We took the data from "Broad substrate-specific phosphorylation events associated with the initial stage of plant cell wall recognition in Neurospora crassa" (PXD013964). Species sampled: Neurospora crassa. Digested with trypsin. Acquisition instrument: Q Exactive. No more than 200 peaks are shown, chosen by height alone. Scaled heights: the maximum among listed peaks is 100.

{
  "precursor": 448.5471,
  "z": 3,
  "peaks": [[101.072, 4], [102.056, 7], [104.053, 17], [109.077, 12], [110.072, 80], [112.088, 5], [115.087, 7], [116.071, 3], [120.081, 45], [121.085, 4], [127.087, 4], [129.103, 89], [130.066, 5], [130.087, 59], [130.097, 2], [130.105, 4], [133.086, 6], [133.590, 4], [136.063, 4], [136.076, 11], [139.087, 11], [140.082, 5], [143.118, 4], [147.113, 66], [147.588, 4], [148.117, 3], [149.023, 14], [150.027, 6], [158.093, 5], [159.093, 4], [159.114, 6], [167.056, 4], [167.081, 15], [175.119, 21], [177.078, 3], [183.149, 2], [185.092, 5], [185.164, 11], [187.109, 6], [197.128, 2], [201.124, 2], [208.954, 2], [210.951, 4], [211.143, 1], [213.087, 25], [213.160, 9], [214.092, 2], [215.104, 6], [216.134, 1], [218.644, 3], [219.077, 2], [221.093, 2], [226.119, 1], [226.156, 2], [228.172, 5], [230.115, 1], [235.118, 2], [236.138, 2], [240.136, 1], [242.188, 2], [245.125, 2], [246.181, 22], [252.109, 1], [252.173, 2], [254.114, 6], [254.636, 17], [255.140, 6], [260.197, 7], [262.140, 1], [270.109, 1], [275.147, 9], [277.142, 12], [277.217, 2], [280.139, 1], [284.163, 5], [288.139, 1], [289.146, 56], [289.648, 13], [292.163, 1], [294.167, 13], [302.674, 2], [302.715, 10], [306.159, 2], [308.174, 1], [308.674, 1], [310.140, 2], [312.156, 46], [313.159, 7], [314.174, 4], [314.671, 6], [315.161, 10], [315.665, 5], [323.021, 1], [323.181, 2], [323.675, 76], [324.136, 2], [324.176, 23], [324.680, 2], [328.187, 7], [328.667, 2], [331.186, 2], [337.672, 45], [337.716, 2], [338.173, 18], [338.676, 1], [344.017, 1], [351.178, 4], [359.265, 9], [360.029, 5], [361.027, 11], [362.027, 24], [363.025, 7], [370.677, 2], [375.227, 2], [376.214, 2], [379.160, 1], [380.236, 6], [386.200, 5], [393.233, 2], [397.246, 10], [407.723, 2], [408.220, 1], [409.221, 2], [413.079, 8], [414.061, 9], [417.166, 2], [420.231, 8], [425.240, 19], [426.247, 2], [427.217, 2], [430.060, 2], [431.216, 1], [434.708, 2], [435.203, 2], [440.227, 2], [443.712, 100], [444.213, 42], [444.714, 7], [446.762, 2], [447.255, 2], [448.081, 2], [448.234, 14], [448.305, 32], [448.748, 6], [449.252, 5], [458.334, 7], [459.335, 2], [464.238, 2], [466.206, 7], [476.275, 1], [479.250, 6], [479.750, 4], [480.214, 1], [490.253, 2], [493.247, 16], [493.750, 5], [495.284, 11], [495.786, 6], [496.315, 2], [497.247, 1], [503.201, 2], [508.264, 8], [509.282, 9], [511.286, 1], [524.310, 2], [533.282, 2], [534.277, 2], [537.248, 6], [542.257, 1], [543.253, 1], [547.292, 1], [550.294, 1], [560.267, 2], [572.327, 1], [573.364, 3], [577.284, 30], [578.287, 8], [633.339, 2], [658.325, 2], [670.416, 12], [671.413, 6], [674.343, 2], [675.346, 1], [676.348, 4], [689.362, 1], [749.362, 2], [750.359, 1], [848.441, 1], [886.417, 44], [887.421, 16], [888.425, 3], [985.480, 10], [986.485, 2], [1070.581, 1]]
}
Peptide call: HGGVDAMSVDDLK
ID confidence: fairly confident, 95%
Mods: none
Calculated mass: 1342.6187 Da
Precursor error: +0.6 ppm
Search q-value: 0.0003
Protein match: Large ribosomal subunit protein uL1 (crp-74, Q7RZS0)
Organism: Neurospora crassa
Order not fixed by the main ion series: H1-G3, S8-V9
Explained peaks: 104.05 = imm(M), 110.07 = imm(H), 129.10 = y1-H2O, 130.09 = y1-NH3, 147.11 = y1, 148.12 = y1 isotope, 177.08 = b2-H2O, 242.19 = y2-H2O, 252.11 = b3, 260.20 = y2, 323.18 = a4, 351.18 = b4, 375.23 = y3, 466.21 = b5, 490.25 = y4, 537.25 = b6, 676.35 = y6